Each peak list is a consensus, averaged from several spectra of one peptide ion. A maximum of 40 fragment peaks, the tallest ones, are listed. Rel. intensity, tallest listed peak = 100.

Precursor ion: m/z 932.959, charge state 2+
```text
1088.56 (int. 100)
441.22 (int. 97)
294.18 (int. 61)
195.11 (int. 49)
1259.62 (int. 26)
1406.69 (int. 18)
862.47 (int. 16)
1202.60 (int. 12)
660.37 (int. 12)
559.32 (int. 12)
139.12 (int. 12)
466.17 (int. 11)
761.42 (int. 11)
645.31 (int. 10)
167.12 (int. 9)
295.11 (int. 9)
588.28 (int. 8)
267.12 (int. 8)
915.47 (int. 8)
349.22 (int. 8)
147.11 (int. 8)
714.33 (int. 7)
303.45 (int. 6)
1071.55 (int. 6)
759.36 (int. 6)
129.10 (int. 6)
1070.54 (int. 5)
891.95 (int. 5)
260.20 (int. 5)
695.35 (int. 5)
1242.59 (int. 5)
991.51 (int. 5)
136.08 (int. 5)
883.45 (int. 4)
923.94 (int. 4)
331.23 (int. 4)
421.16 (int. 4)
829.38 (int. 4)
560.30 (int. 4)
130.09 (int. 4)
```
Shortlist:
#1 [Acetyl]-IGVM[Oxidation]FGNPETTTGGNALK (99%)
Modified residues: acetylation on the N-terminus and oxidation on M4 | Share of listed intensity explained: 86% | Bonds covered: 12 of 17 | Protein match: Protein RecA (recA, P0A7G6) | Residues: 200-217 | Species: Escherichia coli | Residues whose order the peaks leave open: I1-M4, G13-N15
Assigned peaks: 147.11 (y1+), 260.20 (y2+), 331.23 (y3+), 559.32 (y6+), 660.37 (y7+), 761.42 (y8+), 862.47 (y9+), 991.51 (y10+), 1088.56 (y11+), 1202.60 (y12+), 1259.62 (y13+), 1406.69 (y14+), 129.10 (y1-H2O+), 130.09 (y1-NH3+), 1070.54 (y11-H2O+), 1242.59 (y13-NH3+), 195.11 (b2-H2O+), 294.18 (b3-H2O+), 441.22 (b4-H2O+), 588.28 (b5-H2O+), 645.31 (b6-H2O+), 759.36 (b7-H2O+), 267.12 (internal M[Oxidation]F-CO), 295.11 (internal M[Oxidation]F), 466.17 (internal M[Oxidation]FGN), 1071.55 (y11-H2O+ isotope)

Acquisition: Derived from Escherichia coli. Fragmented by HCD.